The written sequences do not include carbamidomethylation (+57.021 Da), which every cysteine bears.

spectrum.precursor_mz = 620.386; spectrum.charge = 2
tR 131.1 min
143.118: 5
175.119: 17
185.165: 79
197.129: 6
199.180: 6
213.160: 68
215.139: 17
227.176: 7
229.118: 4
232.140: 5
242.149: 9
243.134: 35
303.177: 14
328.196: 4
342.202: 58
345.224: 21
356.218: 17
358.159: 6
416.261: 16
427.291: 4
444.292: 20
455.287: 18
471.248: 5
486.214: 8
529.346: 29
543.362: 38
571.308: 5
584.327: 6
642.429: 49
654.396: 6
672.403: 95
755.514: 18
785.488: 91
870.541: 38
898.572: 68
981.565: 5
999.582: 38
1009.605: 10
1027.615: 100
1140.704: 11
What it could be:
  VLELIEVVGLR (near certain, 99%)
Modifications: none
Chemical formula: C57H102N14O16
Matched intensity: 75%
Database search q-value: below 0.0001
Source protein: Peptide ABC transporter ATP-binding protein (B9G79_08220, A0A1Z3N7Z0)
Species: Bdellovibrio bacteriovorus
Measured neutral mass: 1238.757 Da
Identified fragments:
175.119: y1
185.165: a2
199.180: int. LI-CO
213.160: b2
215.139: int. LE-CO
227.176: int. LI
229.118: int. EV
243.134: int. LE
328.196: y3-NH3
342.202: b3
345.224: y3
356.218: int. LEL
427.291: a4
444.292: y4
455.287: b4
543.362: y5
654.396: y6-H2O
672.403: y6
785.488: y7
898.572: y8
1009.605: y9-H2O
1027.615: y9
1140.704: y10
Apparently also in the isolation window: AGIEDIILIAGR, charge 2, m/z 620.87; its peaks: y2 232.140, b3 242.149, y3 303.177, y4 416.261, y5 529.346, y6 642.429, y7 755.514, y8 870.541, y9 999.582

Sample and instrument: Recorded for this sample: organism: Bdellovibrio bacteriovorus; material: cells; extract: whole cell extract; method: Q Exactive, HCD, 120 min gradient. Digest: trypsin. How were the ions fragmented? By HCD.